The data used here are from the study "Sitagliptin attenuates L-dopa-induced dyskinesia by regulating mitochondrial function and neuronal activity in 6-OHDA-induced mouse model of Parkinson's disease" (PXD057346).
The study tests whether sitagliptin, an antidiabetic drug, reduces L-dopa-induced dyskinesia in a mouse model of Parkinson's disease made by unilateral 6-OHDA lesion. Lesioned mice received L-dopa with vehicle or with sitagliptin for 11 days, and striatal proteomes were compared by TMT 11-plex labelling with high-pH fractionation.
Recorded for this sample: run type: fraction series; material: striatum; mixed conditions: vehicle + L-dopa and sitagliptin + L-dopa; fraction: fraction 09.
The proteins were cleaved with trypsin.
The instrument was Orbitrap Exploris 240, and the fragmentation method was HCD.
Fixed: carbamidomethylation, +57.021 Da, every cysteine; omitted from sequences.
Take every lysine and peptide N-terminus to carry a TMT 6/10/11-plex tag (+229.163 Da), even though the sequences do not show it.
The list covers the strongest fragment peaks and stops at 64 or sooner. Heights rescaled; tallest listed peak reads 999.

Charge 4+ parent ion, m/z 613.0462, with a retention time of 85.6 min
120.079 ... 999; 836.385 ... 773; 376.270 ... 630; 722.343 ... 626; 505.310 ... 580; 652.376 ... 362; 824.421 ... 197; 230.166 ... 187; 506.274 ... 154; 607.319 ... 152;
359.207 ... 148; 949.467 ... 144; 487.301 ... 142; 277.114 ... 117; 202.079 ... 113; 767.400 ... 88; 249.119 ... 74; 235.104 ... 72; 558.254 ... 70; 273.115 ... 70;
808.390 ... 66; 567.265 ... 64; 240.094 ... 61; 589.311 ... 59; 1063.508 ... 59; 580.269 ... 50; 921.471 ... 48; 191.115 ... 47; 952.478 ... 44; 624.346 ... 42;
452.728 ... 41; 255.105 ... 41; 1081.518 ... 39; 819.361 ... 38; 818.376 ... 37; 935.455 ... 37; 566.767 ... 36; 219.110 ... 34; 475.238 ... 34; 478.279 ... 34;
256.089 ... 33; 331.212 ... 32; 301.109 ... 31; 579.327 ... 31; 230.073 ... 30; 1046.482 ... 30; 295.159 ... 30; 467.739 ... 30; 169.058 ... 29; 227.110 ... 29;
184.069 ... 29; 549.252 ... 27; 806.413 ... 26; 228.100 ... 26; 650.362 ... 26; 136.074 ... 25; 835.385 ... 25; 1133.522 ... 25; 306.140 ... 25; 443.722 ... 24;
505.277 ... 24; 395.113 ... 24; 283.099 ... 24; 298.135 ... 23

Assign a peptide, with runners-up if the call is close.
1. EFTDNINSAFEQGDFEK (99%)

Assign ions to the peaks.
120.079 = imm F; 836.385 = b5; 376.270 = y1; 722.343 = b4; 505.310 = y2; 652.376 = y3; 824.421 = y5; 230.166 = intact tag; 506.274 = b2; 607.319 = b3; 359.207 = b1; 949.467 = b6; 487.301 = y2-H2O; 277.114 = internal FE; 202.079 = internal NS; 767.400 = y4; 249.119 = internal FT; 273.115 = internal NSA; 808.390 = a5; 589.311 = b3-H2O; 1063.508 = b7; 921.471 = a6; 191.115 = internal AF-CO; 952.478 = y6; 255.105 = internal NSA-H2O; 1081.518 = y7; 819.361 = b5-NH3; 818.376 = b5-H2O; 935.455 = y6-NH3; 219.110 = internal AF; 478.279 = a2; 331.212 = a1; 301.109 = internal QGD; 579.327 = a3; 230.073 = internal DN; 1046.482 = b7-NH3; 467.739 = y6-H2O²⁺; 184.069 = internal NS-H2O; 806.413 = y5-H2O; 1133.522 = b8-NH3; 306.140 = internal SAF